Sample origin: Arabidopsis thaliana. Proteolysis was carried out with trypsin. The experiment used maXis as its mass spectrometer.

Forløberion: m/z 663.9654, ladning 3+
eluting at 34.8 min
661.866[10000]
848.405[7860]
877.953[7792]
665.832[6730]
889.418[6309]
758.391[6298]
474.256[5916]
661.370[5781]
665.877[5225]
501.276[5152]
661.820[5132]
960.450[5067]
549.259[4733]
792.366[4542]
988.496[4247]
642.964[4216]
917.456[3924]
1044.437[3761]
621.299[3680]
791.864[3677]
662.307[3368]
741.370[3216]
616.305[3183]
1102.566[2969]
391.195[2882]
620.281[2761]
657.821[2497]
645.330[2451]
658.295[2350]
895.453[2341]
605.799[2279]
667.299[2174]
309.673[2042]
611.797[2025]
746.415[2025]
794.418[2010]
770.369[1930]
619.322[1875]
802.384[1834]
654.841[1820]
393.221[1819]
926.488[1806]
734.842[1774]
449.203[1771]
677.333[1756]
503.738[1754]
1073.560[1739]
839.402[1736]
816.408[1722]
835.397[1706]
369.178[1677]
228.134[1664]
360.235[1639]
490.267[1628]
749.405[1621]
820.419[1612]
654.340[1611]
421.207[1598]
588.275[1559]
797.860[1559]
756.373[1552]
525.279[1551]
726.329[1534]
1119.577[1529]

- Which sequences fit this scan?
  M(ox)M(ox)INEELHASWDQPTR
Chance of being right: 99%
Lower-ranked matches: none found

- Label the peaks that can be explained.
  501.276 is y4, 549.259 is y9++, 605.799 is y10++, 616.305 is y5, 726.329 is y12-NH3++, 734.842 is y12++, 791.864 is y13++, 792.366 is y13++ isotope, 802.384 is y6, 839.402 is y14-H2O++, 848.405 is y14++, 889.418 is y7, 960.450 is y8

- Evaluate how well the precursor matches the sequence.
  The deviation from the calculated m/z of 663.9646 is +1.2 ppm.